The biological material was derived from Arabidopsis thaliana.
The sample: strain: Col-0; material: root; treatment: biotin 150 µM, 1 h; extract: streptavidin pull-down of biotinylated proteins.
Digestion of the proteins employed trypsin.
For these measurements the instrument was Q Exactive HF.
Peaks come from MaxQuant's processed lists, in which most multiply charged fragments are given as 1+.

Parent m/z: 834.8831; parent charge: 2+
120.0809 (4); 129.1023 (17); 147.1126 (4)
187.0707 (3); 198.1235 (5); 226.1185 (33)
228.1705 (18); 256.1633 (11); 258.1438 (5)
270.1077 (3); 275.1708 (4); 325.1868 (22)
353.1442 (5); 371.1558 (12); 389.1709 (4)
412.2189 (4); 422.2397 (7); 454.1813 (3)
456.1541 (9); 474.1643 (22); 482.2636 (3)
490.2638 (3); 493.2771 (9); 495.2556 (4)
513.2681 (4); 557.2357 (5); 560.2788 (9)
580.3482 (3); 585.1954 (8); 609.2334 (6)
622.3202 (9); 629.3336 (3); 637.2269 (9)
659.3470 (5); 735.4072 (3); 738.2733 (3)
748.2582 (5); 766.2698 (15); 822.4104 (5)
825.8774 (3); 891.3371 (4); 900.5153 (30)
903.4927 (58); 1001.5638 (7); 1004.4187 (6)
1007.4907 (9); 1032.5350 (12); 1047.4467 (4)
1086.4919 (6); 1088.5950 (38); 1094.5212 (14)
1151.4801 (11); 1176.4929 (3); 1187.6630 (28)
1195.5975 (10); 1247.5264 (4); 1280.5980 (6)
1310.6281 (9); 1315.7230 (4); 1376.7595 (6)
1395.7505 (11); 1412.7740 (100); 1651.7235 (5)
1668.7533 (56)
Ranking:
#1 C[Pyro-carbamidomethyl]SKDYEPAIEAFQK (likely, 70%)
Neutral mass: 1667.752 Da
Peak labels: imm. F (120.08), y1-18 (129.10), y1 (147.11), y2-17 (258.14), y2 (275.17), y3 (422.24), b4-18 (456.15), b4 (474.16), internal PAIEA (482.26), y4 (493.28), a5 (609.23), y5 (622.32), internal PAIEAF (629.33), b5 (637.23), y6 (735.41), a6 (738.27), b6-18 (748.26), b6 (766.27), prec-18^2 (825.88), y8 (903.49), y9 (1032.54), b9 (1047.45), b10 (1176.49), y10 (1195.60), b11 (1247.53), y11 (1310.63), prec (1668.75)